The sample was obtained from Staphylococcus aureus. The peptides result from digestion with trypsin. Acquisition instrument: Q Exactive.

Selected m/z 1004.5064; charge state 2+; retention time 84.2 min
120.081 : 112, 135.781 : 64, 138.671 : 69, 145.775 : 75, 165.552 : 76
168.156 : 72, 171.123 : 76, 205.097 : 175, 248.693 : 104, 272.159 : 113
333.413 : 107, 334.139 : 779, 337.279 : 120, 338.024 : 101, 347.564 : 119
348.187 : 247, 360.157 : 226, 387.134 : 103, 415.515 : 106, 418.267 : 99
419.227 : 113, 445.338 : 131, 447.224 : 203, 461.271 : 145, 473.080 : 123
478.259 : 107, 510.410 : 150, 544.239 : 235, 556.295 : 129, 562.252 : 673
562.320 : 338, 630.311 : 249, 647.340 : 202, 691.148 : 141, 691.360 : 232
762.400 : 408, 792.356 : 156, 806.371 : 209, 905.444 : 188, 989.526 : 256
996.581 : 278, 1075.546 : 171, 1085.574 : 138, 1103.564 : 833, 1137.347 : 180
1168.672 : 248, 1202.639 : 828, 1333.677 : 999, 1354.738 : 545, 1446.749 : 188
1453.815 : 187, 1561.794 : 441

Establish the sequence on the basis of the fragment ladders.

The precursor has m/z 1004.5064 and charge 2+, which gives a neutral mass of 2006.998 Da.

Reading from the C-terminal end, the y series starts at water plus a proton (19.018):
y ion 348.187: +329.169 = a stretch of undetermined residues
y ion 461.271: +113.084 = L/I
y ion 562.320: +101.049 = T
y ion 691.360: +129.040 = E
y ion 762.400: +71.040 = A
y ion 989.526: +227.126 = maybe A + R, or L/I + N, or Q + V; order not shown
y ion 1103.564: +114.038 = N
y ion 1202.639: +99.075 = V
y ion 1333.677: +131.038 = M
y ion 1446.749: +113.072 = L/I
y ion 1561.794: +115.045 = D
How far from the last y ion to MH+? 446.21 = a stretch of undetermined residues

From the N-terminus, the b series, with one proton (1.007) as its origin:
b2 205.097: +204.090 = maybe F + G; order not shown
b3 334.139: +129.042 = E
b4 447.224: +113.085 = L/I
b5 562.252: +115.028 = D
b7 806.371: +244.119 = maybe F + P, or L/I + M; order not shown
b8 905.444: +99.073 = V

From these steps alone: [204.090 Da]ELDLMVN[227.126 Da]AETL[329.169 Da]. Any L could be I.

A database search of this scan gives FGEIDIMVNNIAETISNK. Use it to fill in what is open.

Gap 204.090 -> FG (204.090)
Gap 227.126 -> NI (227.127)
Gap 329.169 -> SNK (329.170)
The whole peptide comes to 2006.998 Da, against 2006.998 measured.

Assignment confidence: 0.99
Peak labels:
* 1333.677 = y(12)
* 1103.564 = y(10)
* 1202.639 = y(11)
* 334.139 = b(3)
* 562.252 = b(5)
* 1561.794 = y(14)
* 762.400 = y(7)
* 562.320 = y(5)
* 989.526 = y(9)
* 348.187 = y(3)
* 544.239 = b(5)-H2O
* 691.360 = y(6)
* 360.157 = DIM internal
* 806.371 = b(7)
* 447.224 = b(4)
* 905.444 = b(8)
* 1446.749 = y(13)
* 205.097 = b(2)
* 461.271 = y(4)
* 419.227 = a(4)
* 120.081 = Imm-F